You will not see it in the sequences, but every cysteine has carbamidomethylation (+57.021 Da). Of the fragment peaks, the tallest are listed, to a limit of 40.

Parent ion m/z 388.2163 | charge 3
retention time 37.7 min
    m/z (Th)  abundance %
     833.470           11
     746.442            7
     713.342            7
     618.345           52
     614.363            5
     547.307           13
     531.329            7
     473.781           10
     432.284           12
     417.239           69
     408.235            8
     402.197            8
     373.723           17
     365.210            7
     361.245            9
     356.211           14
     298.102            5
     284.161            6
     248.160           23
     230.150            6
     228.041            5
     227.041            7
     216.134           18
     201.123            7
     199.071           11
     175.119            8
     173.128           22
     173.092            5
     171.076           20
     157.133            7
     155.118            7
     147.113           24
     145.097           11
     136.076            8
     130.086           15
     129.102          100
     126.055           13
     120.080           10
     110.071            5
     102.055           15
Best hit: ESISKADALTK
Probability: 0.99
Theoretical neutral mass: 1161.6241 Da | Backbone bonds with an ion: 9 of 10 | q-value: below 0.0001 | Neutral mass: 1161.627 Da
Assignments: 102.055 a1, 129.102 y1-H2O, 130.086 y1-NH3, 147.113 y1, 173.128 internal-SI-CO, 199.071 b2-H2O, 201.123 internal-SI, 216.134 internal-SK, 230.150 y2-H2O, 248.160 y2, 361.245 y3, 365.210 y7-NH3++, 373.723 y7++, 402.197 internal-SKAD, 408.235 y8-H2O++, 417.239 y8++, 432.284 y4, 473.781 y9++, 547.307 y5, 618.345 y6, 713.342 b7-H2O, 746.442 y7, 833.470 y8

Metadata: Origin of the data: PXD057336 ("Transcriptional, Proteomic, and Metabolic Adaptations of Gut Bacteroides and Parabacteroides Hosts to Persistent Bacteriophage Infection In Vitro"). Digested with trypsin. Fragmentation: HCD; instrument: Orbitrap Exploris 480.